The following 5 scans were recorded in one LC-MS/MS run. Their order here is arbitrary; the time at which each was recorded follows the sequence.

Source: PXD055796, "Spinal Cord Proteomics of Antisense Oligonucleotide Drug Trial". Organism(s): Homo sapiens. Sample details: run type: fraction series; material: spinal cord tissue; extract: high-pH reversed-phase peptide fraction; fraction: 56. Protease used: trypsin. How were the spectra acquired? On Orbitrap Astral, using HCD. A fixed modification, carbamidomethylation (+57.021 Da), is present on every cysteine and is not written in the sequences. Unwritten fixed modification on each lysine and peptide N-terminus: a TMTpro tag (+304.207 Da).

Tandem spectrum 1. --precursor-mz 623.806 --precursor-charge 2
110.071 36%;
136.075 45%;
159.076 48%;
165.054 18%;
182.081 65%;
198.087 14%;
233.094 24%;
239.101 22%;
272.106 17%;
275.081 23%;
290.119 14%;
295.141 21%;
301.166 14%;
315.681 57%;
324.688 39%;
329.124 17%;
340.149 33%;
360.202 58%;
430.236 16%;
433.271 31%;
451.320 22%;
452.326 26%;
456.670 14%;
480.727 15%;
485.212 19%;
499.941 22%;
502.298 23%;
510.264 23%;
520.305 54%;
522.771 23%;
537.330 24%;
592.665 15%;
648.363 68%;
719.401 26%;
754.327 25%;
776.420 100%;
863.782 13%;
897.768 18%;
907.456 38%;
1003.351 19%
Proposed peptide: GASQAGMTGY
How sure: 99%
Fragment assignments:
110.071 36% = ?;
136.075 45% = immonium Y;
159.076 48% = int AS;
165.054 18% = ?;
182.081 65% = y1;
198.087 14% = ?;
233.094 24% = int MT;
239.101 22% = y2;
272.106 17% = int GMT-H2O;
275.081 23% = ?;
290.119 14% = int GMT;
295.141 21% = ?;
301.166 14% = ?;
315.681 57% = ?;
324.688 39% = ?;
329.124 17% = ?;
340.149 33% = y3;
360.202 58% = ?;
430.236 16% = ?;
433.271 31% = b2;
451.320 22% = ?;
452.326 26% = ?;
456.670 14% = ?;
480.727 15% = ?;
485.212 19% = ?;
499.941 22% = ?;
502.298 23% = b3-H2O;
510.264 23% = ?;
520.305 54% = b3;
522.771 23% = ?;
537.330 24% = ?;
592.665 15% = ?;
648.363 68% = b4;
719.401 26% = b5;
754.327 25% = ?;
776.420 100% = b6;
863.782 13% = ?;
897.768 18% = ?;
907.456 38% = b7;
1003.351 19% = ?
Retention time: 3.0 min

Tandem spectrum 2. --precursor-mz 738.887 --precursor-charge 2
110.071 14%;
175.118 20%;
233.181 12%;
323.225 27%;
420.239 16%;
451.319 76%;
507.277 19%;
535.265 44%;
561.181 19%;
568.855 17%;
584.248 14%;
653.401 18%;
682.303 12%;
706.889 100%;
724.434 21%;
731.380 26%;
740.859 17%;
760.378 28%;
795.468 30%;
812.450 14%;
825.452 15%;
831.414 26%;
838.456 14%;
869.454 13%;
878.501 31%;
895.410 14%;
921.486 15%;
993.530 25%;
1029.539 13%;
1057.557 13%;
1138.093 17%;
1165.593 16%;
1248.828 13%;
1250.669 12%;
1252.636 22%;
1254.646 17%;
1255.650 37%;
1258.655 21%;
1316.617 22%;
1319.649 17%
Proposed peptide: DDM(ox)AAAMK
How sure: 99%
Fragment assignments:
110.071 14% = ?;
175.118 20% = ?;
233.181 12% = ?;
323.225 27% = ?;
420.239 16% = b1;
451.319 76% = y1;
507.277 19% = a2;
535.265 44% = b2;
561.181 19% = ?;
568.855 17% = ?;
584.248 14% = ?;
653.401 18% = y3;
682.303 12% = b3;
706.889 100% = precursor-CH4SO++;
724.434 21% = y4;
731.380 26% = ?;
740.859 17% = ?;
760.378 28% = b5-CH4SO;
795.468 30% = y5;
812.450 14% = ?;
825.452 15% = ?;
831.414 26% = b6-CH4SO;
838.456 14% = ?;
869.454 13% = ?;
878.501 31% = y6-CH4SO;
895.410 14% = b6;
921.486 15% = ?;
993.530 25% = y7-CH4SO;
1029.539 13% = ?;
1057.557 13% = ?;
1138.093 17% = ?;
1165.593 16% = ?;
1248.828 13% = ?;
1250.669 12% = ?;
1252.636 22% = ?;
1254.646 17% = ?;
1255.650 37% = ?;
1258.655 21% = ?;
1316.617 22% = ?;
1319.649 17% = ?
Retention time: 2.3 min

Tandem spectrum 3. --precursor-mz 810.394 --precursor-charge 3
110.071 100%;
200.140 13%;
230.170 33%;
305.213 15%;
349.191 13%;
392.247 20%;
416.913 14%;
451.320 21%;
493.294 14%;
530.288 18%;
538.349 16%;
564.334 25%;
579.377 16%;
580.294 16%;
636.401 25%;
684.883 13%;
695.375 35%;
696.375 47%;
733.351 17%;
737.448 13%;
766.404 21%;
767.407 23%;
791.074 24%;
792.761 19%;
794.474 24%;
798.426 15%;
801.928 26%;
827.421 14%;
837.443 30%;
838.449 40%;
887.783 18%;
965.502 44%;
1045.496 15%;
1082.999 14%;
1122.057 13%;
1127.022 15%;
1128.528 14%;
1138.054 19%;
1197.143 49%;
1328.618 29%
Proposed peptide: STAMAAQHGMDDDGTGQK
How sure: 99%
Fragment assignments:
110.071 100% = immonium H;
200.140 13% = ?;
230.170 33% = ?;
305.213 15% = tag ion;
349.191 13% = ?;
392.247 20% = b1;
416.913 14% = ?;
451.320 21% = y1;
493.294 14% = b2;
530.288 18% = ?;
538.349 16% = ?;
564.334 25% = b3;
579.377 16% = y2;
580.294 16% = b9++;
636.401 25% = y3;
684.883 13% = ?;
695.375 35% = b4;
696.375 47% = ?;
733.351 17% = ?;
737.448 13% = y4;
766.404 21% = b5;
767.407 23% = ?;
791.074 24% = ?;
792.761 19% = ?;
794.474 24% = y5;
798.426 15% = ?;
801.928 26% = ?;
827.421 14% = ?;
837.443 30% = b6;
838.449 40% = ?;
887.783 18% = ?;
965.502 44% = b7;
1045.496 15% = ?;
1082.999 14% = ?;
1122.057 13% = ?;
1127.022 15% = ?;
1128.528 14% = ?;
1138.054 19% = ?;
1197.143 49% = ?;
1328.618 29% = ?
Retention time: 2.0 min

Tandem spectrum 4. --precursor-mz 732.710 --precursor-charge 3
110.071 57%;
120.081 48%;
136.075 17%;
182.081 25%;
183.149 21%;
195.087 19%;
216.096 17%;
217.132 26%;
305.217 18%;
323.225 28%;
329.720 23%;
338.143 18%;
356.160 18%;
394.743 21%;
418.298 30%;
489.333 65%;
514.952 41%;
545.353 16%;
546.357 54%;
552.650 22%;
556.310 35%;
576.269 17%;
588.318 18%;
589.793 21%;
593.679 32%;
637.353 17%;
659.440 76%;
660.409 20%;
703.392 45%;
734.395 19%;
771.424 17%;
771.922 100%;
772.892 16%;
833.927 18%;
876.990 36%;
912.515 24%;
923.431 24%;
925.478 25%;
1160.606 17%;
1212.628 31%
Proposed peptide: IAGLEQEDLVEAHGTFY
How sure: 99%
Fragment assignments:
110.071 57% = immonium H;
120.081 48% = immonium F;
136.075 17% = immonium Y;
182.081 25% = y1;
183.149 21% = ?;
195.087 19% = ?;
216.096 17% = ?;
217.132 26% = ?;
305.217 18% = ?;
323.225 28% = ?;
329.720 23% = ?;
338.143 18% = int EAH;
356.160 18% = ?;
394.743 21% = ?;
418.298 30% = b1;
489.333 65% = b2;
514.952 41% = ?;
545.353 16% = ?;
546.357 54% = b3;
552.650 22% = ?;
556.310 35% = ?;
576.269 17% = y10++;
588.318 18% = ?;
589.793 21% = ?;
593.679 32% = ?;
637.353 17% = ?;
659.440 76% = b4;
660.409 20% = ?;
703.392 45% = ?;
734.395 19% = ?;
771.424 17% = ?;
771.922 100% = ?;
772.892 16% = ?;
833.927 18% = ?;
876.990 36% = ?;
912.515 24% = ?;
923.431 24% = y8;
925.478 25% = b15-H2O++;
1160.606 17% = b8;
1212.628 31% = ?
Retention time: 11.8 min

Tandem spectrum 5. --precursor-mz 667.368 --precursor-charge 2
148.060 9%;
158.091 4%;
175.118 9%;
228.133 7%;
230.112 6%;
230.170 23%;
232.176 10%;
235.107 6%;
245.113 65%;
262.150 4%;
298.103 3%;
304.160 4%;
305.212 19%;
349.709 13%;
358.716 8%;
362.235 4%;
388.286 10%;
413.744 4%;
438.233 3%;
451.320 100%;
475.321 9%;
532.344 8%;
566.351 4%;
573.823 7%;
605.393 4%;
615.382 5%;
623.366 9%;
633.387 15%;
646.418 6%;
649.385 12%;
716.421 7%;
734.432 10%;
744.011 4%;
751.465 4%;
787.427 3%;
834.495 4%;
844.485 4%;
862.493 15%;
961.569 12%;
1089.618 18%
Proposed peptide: GIGTTQVQPE
How sure: 99%
Fragment assignments:
148.060 9% = y1;
158.091 4% = ?;
175.118 9% = ?;
228.133 7% = ?;
230.112 6% = ?;
230.170 23% = ?;
232.176 10% = ?;
235.107 6% = ?;
245.113 65% = y2;
262.150 4% = ?;
298.103 3% = ?;
304.160 4% = ?;
305.212 19% = tag ion;
349.709 13% = ?;
358.716 8% = ?;
362.235 4% = b1;
388.286 10% = ?;
413.744 4% = ?;
438.233 3% = ?;
451.320 100% = ?;
475.321 9% = b2;
532.344 8% = b3;
566.351 4% = ?;
573.823 7% = ?;
605.393 4% = a4;
615.382 5% = b4-H2O;
623.366 9% = ?;
633.387 15% = b4;
646.418 6% = ?;
649.385 12% = ?;
716.421 7% = b5-H2O;
734.432 10% = b5;
744.011 4% = ?;
751.465 4% = ?;
787.427 3% = ?;
834.495 4% = a6;
844.485 4% = b6-H2O;
862.493 15% = b6;
961.569 12% = b7;
1089.618 18% = b8
Retention time: 4.0 min